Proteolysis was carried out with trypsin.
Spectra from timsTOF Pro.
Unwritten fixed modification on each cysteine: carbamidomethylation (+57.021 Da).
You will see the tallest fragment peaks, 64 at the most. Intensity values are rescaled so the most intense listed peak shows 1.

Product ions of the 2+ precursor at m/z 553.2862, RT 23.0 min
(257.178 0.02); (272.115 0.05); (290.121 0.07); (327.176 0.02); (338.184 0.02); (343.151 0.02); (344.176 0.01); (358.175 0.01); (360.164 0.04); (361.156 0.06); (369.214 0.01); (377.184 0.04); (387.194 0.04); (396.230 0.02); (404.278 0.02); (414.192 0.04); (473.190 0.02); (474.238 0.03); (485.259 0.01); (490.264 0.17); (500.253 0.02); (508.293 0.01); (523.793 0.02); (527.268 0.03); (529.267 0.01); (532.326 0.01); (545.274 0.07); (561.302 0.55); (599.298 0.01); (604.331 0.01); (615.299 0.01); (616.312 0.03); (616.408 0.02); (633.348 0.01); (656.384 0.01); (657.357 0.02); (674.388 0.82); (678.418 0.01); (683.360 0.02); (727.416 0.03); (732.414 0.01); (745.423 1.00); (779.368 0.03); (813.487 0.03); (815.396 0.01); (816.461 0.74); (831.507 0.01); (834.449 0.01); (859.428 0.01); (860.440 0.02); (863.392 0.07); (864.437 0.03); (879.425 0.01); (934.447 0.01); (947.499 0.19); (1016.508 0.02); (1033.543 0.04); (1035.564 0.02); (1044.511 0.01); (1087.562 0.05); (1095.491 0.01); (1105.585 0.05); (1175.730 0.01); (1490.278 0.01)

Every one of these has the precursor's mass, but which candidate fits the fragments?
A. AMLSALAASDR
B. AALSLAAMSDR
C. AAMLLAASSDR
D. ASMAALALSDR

ASMAALALSDR (D).

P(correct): 99%
Peak annotations: b3 = 290.121, b4 = 361.156, y3 = 377.184, y4 = 490.264, b6-H2O = 527.268, b6 = 545.274, y5 = 561.302, b7 = 616.312, y6-H2O = 656.384, y6-NH3 = 657.357, y6 = 674.388, y7-H2O = 727.416, y7 = 745.423, y8 = 816.461, y9 = 947.499, y10-H2O = 1016.508